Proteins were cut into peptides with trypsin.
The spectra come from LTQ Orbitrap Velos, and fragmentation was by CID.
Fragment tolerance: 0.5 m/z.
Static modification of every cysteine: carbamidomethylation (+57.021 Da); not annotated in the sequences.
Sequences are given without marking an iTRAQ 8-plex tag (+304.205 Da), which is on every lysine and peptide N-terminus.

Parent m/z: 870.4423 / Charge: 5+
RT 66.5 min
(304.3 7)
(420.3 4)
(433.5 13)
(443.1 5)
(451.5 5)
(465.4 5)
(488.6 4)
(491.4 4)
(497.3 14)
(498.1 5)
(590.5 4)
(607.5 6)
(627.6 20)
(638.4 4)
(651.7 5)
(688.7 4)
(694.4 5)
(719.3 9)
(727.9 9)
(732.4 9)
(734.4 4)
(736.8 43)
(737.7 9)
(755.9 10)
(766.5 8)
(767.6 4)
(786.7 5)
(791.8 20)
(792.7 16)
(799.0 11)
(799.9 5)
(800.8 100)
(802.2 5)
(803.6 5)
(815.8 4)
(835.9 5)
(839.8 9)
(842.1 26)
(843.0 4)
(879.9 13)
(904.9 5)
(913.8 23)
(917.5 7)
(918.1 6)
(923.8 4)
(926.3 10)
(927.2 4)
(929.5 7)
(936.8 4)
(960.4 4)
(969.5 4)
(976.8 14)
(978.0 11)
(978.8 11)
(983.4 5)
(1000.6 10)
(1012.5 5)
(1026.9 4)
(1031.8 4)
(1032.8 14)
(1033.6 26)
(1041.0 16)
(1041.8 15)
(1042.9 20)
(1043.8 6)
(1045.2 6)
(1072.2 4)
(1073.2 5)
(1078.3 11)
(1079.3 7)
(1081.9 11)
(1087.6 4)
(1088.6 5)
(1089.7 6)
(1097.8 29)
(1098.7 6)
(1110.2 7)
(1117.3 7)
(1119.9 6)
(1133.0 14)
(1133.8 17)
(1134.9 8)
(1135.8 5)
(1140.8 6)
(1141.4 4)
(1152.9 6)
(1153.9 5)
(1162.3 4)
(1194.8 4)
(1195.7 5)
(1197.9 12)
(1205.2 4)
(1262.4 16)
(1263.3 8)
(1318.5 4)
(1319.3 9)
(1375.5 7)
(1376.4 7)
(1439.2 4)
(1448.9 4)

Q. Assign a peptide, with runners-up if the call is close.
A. DAM[+15.9949]QYASESKDTELAEELLQW[+31.9898]FLQEEKR (confidence 85%)

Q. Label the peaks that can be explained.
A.
420.3,b1
433.5,y4²⁺
491.4,b2
497.3,y5²⁺
607.5,y2
627.6,y7²⁺
638.4,b3
719.3,y14³⁺ or y3-NH3
736.8,y8²⁺ or y3
766.5,b4
767.6,b4 13C
800.8,y9²⁺
913.8,y11²⁺
926.3,b11²⁺
929.5,b5
976.8,b12²⁺
983.4,b6-NH3
1000.6,b6
1041.0,b13²⁺
1078.3,y14²⁺
1087.6,b7
1097.8,b14²⁺
1133.0,b15²⁺
1197.9,b16²⁺
1262.4,b17²⁺

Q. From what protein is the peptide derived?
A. Clathrin heavy chain 1 (Cltc, P11442, Rattus norvegicus), residues 1536 to 1563.

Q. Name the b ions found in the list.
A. b1, b2, b3, b4, b5, b6, b7, b11, b12, b13, b14, b15, b16 and b17.

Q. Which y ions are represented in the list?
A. y2, y4, y5, y7, y9, y11 and y14.

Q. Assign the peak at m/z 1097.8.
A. m/z 1097.8 is identified as b14²⁺, representing the first 14 residues (DAMQYASESKDTEL), charge 2+.